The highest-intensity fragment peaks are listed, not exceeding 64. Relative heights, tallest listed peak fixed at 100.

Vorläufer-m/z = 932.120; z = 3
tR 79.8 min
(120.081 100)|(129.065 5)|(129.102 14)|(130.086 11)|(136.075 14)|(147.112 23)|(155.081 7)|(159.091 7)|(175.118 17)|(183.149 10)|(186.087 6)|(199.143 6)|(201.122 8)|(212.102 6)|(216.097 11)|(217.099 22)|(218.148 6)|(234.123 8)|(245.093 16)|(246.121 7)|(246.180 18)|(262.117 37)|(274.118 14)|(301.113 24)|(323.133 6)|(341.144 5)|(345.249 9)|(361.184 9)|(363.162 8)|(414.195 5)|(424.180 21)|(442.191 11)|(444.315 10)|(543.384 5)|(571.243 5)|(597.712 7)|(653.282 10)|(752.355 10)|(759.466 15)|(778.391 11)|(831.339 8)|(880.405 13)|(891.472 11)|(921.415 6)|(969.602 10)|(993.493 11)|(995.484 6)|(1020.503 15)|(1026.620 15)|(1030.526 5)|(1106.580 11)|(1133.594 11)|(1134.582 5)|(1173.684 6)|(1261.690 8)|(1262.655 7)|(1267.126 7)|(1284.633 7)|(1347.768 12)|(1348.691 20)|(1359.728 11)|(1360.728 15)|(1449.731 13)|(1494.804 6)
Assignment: FNTDEQALEDHFSSFGPISEVVVVK
Confidence in the match: 0.99
Elemental formula: C126H188N30O42; Bonds covered: 14 of 24; Species: Mus musculus; Residues whose order the peaks leave open: F1-N2, D4-Q6, A7-H11, P17-I18, S19-E20
Annotation:
(120.081 100) "F immonium"|(129.065 5) "?"|(129.102 14) "y(1)-H2O"|(130.086 11) "y(1)-NH3"|(136.075 14) "?"|(147.112 23) "y(1)"|(155.081 7) "internal-GP"|(159.091 7) "?"|(175.118 17) "?"|(183.149 10) "?"|(186.087 6) "?"|(199.143 6) "internal-VV"|(201.122 8) "internal-IS"|(212.102 6) "?"|(216.097 11) "internal-NT"|(217.099 22) "?"|(218.148 6) "?"|(234.123 8) "a(2)"|(245.093 16) "b(2)-NH3"|(246.121 7) "?"|(246.180 18) "y(2)"|(262.117 37) "b(2)"|(274.118 14) "?"|(301.113 24) "?"|(323.133 6) "?"|(341.144 5) "?"|(345.249 9) "y(3)"|(361.184 9) "?"|(363.162 8) "b(3)"|(414.195 5) "?"|(424.180 21) "?"|(442.191 11) "?"|(444.315 10) "y(4)"|(543.384 5) "y(5)"|(571.243 5) "?"|(597.712 7) "?"|(653.282 10) "?"|(752.355 10) "?"|(759.466 15) "y(7)"|(778.391 11) "?"|(831.339 8) "?"|(880.405 13) "?"|(891.472 11) "?"|(921.415 6) "?"|(969.602 10) "y(9)"|(993.493 11) "?"|(995.484 6) "?"|(1020.503 15) "?"|(1026.620 15) "y(10)"|(1030.526 5) "y(19) 2+"|(1106.580 11) "?"|(1133.594 11) "?"|(1134.582 5) "?"|(1173.684 6) "y(11)"|(1261.690 8) "?"|(1262.655 7) "?"|(1267.126 7) "y(23) 2+"|(1284.633 7) "?"|(1347.768 12) "y(13)"|(1348.691 20) "?"|(1359.728 11) "?"|(1360.728 15) "?"|(1449.731 13) "?"|(1494.804 6) "y(14)"

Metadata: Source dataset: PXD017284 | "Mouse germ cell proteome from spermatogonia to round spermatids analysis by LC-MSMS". Derived from Mus musculus. Sample details: material: male germ cells; fraction: fraction 2. Digested with trypsin. Mass spectrometer Q Exactive HF, fragmentation HCD.